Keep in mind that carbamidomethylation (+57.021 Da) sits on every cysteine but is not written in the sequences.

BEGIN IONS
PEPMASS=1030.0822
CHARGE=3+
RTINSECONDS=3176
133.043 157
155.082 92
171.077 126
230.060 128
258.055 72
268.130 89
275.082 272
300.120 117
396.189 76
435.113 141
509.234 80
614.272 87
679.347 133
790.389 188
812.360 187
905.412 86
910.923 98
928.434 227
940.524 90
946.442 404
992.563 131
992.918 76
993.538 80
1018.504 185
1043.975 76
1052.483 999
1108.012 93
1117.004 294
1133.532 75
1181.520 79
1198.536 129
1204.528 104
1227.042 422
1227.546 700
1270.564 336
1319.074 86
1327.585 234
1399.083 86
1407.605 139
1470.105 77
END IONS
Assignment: CNCNSGYEPDASGRNCIDIDECLVNR (prob. 90%)
Modified residues: only the fixed ones
Mass error: -9.4 ppm
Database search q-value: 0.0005
From protein: Fibrillin-2 (Fbn2, Q61555)
Location: 786-811
Observed mass: 3087.225 Da
Stretches of unproven order: C1-N2, P9-D10, S12-I17, E21-R26
What each peak is: 1052.483 is y18++, 1227.546 is y21++ iso1, 1227.042 is y21++, 946.442 is y16++, 1270.564 is y22++, 1117.004 is y19++, 275.082 is b2, 1327.585 is y23++, 790.389 is y6, 1018.504 is y8, 133.043 is a1, 435.113 is b3, 1407.605 is y24++, 1198.536 is y20++, 910.923 is y15++, 905.412 is y7, 1399.083 is y24-NH3++, 1319.074 is y23-NH3++, 1043.975 is y18-NH3++, 1133.532 is y9, 258.055 is b2-NH3

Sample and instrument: The sample derives from Mus musculus. Recorded for this sample: material: extracellular matrix deposited by neonatal dermal fibroblasts; genotype: wild type; extract: decellularized matrix, urea solubilized, deglycosylated, Lys-C/trypsin digest. Digest: trypsin. The data come from LTQ Orbitrap Velos.